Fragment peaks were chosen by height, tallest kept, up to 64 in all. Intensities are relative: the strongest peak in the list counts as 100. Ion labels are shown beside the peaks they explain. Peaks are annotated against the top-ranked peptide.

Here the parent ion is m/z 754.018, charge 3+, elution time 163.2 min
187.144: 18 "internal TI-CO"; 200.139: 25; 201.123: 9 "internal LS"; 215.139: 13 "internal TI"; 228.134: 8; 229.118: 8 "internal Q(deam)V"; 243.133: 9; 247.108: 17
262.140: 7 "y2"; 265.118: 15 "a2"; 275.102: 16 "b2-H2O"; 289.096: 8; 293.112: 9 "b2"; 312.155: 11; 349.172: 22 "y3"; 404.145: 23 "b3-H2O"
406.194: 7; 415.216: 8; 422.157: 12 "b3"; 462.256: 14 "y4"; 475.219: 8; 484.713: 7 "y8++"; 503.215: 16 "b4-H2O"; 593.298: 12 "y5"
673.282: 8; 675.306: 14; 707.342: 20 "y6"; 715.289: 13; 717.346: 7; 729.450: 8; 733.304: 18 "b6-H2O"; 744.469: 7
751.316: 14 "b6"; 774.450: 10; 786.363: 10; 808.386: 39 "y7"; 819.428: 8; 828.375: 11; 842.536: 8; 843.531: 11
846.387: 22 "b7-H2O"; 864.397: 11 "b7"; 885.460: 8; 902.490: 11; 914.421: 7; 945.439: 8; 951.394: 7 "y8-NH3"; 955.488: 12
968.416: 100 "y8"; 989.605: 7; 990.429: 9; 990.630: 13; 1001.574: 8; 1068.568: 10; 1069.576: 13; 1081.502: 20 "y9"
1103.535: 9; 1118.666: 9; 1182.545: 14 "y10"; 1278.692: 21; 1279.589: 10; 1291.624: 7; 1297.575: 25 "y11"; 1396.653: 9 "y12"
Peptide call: EYQ(deam)VETIVDTLC(cam)TNMLSDK
Confidence: 99%
Mods: deamidation on Q3 and carbamidomethylation on C12
Organism: Homo sapiens
Observed mass: 2259.032 Da

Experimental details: The biological material was derived from Homo sapiens. The digesting enzyme was trypsin. Note that fragmentation was by HCD.